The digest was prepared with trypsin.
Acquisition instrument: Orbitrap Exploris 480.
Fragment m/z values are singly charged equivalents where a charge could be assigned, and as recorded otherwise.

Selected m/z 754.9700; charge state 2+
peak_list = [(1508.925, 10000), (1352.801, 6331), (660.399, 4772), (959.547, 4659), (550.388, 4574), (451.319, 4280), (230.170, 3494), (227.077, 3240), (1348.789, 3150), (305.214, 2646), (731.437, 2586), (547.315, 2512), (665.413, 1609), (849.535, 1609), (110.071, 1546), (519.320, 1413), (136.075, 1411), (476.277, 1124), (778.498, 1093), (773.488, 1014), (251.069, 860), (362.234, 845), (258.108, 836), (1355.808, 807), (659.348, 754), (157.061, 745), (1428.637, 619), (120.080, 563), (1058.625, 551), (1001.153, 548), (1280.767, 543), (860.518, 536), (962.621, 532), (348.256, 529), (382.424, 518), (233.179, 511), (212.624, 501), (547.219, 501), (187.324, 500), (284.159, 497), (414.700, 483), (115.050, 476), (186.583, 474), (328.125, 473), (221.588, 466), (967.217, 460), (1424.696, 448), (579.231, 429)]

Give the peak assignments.
y1 at 451.319, y2 at 550.388, y3 at 665.413, y4 at 778.498, y5 at 849.535, y6 at 962.621, b1 at 362.234, b2 at 476.277, b3 at 547.315, b4 at 660.399, b5 at 731.437, b7 at 959.547, b8 at 1058.625, a3 at 519.320, precursor at 1508.925, whole tag at 305.214

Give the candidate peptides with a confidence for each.
[+304.2071]-GNAIALDVK[+304.2071] - confident

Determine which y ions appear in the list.
y1, y2, y3, y4, y5 and y6.

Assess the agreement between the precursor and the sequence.
The m/z calculates to 754.9682, so the error is +2.3 ppm.